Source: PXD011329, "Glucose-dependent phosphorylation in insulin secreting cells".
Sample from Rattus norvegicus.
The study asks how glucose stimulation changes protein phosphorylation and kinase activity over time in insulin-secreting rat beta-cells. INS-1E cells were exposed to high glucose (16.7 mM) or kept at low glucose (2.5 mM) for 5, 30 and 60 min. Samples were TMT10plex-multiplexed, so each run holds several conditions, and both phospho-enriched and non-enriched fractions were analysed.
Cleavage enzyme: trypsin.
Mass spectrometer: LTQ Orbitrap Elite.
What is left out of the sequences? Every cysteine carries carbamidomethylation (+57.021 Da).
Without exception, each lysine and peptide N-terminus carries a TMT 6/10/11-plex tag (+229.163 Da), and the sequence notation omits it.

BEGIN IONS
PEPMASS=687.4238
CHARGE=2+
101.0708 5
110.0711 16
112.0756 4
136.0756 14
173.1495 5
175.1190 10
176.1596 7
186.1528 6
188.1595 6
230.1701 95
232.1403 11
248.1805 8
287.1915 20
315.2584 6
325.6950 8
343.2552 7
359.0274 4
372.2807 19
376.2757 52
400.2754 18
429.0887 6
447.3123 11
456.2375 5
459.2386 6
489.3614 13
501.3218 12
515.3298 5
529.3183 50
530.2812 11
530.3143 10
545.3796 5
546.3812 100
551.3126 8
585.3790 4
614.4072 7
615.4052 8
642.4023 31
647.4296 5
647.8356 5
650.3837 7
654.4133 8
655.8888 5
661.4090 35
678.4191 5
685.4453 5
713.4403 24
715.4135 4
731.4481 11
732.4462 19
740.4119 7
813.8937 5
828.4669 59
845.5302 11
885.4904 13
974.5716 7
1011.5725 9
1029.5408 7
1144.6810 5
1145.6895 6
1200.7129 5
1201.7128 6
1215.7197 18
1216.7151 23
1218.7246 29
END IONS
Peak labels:
y1 376.2757
y3 546.3812
y4 647.4296
y6 845.5302
y7 974.5716
b2 400.2754
b3 529.3183
b6 828.4669
a2 372.2807
a3 501.3218
parent-H2O(2+) 678.4191
whole tag 230.1701
Putative peptide: VAETPTAVK, moderate
Measured neutral mass: 1372.833 Da